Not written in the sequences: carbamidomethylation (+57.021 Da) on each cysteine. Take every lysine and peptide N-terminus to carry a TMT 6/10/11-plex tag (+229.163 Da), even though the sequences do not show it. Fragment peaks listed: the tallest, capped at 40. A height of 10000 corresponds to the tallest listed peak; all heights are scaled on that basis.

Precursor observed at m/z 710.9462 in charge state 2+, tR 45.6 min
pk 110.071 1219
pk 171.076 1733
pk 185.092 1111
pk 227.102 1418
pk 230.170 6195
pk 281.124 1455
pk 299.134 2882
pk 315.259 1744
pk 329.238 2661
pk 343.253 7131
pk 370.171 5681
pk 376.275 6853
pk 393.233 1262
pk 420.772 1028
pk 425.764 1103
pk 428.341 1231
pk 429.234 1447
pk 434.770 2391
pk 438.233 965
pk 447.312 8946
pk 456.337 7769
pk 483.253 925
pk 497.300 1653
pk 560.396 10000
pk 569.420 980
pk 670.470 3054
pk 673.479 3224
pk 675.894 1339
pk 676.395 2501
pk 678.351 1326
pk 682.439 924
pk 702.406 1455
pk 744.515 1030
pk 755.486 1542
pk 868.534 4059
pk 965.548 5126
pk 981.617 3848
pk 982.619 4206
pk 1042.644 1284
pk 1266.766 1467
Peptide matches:
* LIPESYLK [very high, 98%]
Calculated monoisotopic mass: 1419.8743 Da; Precursor mass error: +2.5 ppm; Explained intensity: 31%; Cleavages seen: 3 of 7; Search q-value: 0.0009; Observed mass: 1419.878 Da; Residues the ladder does not order: P3-L7
Labelled peaks: {"y1": 376.275, "y6": 965.548, "b1": 343.253, "b2": 456.337, "a1": 315.259, "a2": 428.341, "intact tag": 230.170}

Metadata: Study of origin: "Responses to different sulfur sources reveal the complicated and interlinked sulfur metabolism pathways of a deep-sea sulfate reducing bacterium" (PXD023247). Species of origin: Oceanidesulfovibrio marinus. Recorded for this sample: run type: fraction series; strain: CS1; material: cells. The peptides come from proteins digested with trypsin. Spectra from Q Exactive Plus, fragmentation method HCD.